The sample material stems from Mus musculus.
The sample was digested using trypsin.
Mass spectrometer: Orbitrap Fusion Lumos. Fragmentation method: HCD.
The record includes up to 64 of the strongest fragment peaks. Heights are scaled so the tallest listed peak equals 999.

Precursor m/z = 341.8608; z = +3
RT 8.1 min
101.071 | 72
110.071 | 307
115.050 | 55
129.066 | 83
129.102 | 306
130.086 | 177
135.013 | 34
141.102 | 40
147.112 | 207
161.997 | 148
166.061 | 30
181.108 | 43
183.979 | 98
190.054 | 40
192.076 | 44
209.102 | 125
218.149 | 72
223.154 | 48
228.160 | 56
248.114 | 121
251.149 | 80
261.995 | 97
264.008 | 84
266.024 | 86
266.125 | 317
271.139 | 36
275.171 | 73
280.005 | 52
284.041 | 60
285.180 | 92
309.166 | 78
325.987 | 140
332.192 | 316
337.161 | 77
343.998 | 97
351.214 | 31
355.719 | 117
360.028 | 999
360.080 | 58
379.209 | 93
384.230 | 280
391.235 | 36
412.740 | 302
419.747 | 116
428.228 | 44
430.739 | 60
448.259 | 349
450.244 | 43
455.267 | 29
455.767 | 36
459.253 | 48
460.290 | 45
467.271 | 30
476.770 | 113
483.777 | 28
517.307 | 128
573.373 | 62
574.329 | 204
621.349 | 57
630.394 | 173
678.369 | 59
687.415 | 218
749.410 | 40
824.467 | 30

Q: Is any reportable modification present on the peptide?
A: Yes. Modification list: a diglycine remnant of ubiquitin on K6.

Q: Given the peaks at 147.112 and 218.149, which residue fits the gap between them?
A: It works out to 71.037, which fits alanine (A) (residue mass 71.037).

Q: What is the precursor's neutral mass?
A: 1022.561 Da = 3 × (m/z − 1.00728).

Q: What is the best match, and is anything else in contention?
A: AGAHLK[GG]GGAK
Estimated probability: 0.99

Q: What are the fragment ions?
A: a2 101.071 | immonium H 110.071 | b2 129.066 | y1-18 129.102 | y1-17 130.086 | y1 147.112 | y2 218.149 | internal GAH 266.125 | y3 275.171 | a4 309.166 | y4 332.192 | b4 337.161 | internal GAHL 379.209 | y7(2+) 412.740 | y8(2+) 448.259 | b5 450.244 | y9(2+) 476.770 | y5 574.329 | y6 687.415 | b7 749.410 | y7 824.467

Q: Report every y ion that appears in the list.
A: y1, y2, y3, y4, y5, y6, y7, y8 and y9.